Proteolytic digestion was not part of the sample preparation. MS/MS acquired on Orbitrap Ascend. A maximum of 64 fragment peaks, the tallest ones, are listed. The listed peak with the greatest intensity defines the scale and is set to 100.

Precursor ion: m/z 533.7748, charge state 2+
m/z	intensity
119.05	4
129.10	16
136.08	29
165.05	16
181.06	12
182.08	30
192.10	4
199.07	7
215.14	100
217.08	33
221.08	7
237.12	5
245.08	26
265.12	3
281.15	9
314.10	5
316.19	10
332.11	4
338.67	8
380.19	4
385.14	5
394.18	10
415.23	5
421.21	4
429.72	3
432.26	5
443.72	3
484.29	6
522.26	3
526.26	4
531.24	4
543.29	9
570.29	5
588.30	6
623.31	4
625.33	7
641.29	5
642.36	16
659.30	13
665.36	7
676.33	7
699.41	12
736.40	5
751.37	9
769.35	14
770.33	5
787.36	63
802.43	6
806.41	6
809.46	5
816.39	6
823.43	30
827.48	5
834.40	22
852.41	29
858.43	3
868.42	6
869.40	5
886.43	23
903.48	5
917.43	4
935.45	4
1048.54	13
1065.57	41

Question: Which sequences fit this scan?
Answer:
* YTKETQTPV, firm, 99%

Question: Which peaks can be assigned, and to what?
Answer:
136.08,imm. Y
215.14,y2
237.12,a2
265.12,b2
316.19,y3
522.26,b4
623.31,b5
751.37,b6
802.43,y7
834.40,b7-H2O
852.41,b7
903.48,y8
Probable co-eluting peptide: DESAKQQVY, 2+, precursor 534.25. Ions: y1 182.08, b2 245.08, y2 281.15, b3 332.11, b5 531.24, b6 659.30, y5 665.36, y6 736.40, b7 787.36, y7 823.43, b8 886.43